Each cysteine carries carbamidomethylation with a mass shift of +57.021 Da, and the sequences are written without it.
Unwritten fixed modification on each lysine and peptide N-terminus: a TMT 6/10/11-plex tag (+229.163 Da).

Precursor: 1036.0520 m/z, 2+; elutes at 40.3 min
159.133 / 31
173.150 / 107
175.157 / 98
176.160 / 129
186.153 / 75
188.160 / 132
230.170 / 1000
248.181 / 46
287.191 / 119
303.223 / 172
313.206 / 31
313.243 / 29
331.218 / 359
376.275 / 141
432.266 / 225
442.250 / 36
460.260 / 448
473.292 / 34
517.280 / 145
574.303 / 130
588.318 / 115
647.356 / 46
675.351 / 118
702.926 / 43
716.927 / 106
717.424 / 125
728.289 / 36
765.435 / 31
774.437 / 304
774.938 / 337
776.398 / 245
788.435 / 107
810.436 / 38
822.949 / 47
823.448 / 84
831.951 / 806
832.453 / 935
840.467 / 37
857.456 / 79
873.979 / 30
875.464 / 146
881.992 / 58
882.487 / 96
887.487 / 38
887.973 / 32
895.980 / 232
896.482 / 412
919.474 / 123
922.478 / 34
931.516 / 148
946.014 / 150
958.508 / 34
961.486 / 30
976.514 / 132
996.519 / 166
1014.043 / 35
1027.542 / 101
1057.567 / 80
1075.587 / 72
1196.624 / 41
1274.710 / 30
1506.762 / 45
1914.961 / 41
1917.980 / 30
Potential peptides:
1. TEGGTTVTVKDDQVY, almost certain, 99%
Chemical formula: C84[13C]8H149N19[15N]2O32; Error: +0.4 ppm; Cleavages seen: 13 of 14; Species: Mus musculus
Peak identities: 996.519 = y6, 1196.624 = y8, 331.218 = b1, 460.260 = b2, 517.280 = b3, 574.303 = b4, 675.351 = b5, 776.398 = b6, 875.464 = b7, 976.514 = b8, 1075.587 = b9, 716.927 = b10²⁺, 774.437 = b11²⁺, 831.951 = b12²⁺, 895.980 = b13²⁺, 442.250 = b2-H2O, 857.456 = b7-H2O, 958.508 = b8-H2O, 1057.567 = b9-H2O, 765.435 = b11-H2O²⁺, 822.949 = b12-H2O²⁺, 303.223 = a1, 432.266 = a2, 647.356 = a5, 1027.542 = parent-NH3²⁺, 473.292 = KD internal, 588.318 = KDD internal, 230.170 = intact tag, 717.424 = b10²⁺ iso1, 774.938 = b11²⁺ iso1, 823.448 = b12-H2O²⁺ iso1, 832.453 = b12²⁺ iso1, 896.482 = b13²⁺ iso1

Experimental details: Species: Mus musculus. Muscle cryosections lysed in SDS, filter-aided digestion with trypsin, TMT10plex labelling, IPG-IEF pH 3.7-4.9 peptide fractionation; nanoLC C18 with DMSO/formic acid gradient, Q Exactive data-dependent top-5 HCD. Conditions of this sample: strain: C57BL/6 background; material: tibialis anterior muscle; health: mixed: healthy and Duchenne muscular dystrophy models; time: 16 weeks of age; multiplexed genotypes: wild type, mdx, mdx52 (3 mice each); fraction: IEF fraction 17. The proteins had been digested by trypsin. MS/MS on Q Exactive, fragmentation by HCD.